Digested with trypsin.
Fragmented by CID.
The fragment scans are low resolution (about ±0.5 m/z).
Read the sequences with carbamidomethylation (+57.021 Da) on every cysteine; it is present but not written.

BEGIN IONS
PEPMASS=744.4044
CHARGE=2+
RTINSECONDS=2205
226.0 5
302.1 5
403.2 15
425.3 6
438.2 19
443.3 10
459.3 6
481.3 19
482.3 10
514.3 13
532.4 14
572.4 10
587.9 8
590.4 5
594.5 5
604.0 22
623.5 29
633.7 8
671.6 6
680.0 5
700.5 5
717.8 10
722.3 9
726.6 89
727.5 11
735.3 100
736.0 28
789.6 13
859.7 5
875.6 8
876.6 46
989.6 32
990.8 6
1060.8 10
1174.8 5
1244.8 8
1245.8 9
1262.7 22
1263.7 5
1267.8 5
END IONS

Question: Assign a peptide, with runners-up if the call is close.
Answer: EIANAISTNK(+8.01)PDAK(+8.01)
Match confidence: confident

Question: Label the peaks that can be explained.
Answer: 438.2: y4, 481.3: b5-H2O, 587.9: y11 2+, 594.5: b6-H2O, 623.5: y12 2+, 680.0: y13 2+, 735.3: precursor-H2O 2+, 789.6: y7, 859.7: y8-NH3, 876.6: y8, 989.6: y9, 990.8: y9 isotope, 1060.8: y10, 1174.8: y11, 1244.8: b12-H2O, 1245.8: y12, 1262.7: b12, 1263.7: b12 isotope

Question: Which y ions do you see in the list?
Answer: y4, y7, y8, y9, y10, y11, y12 and y13.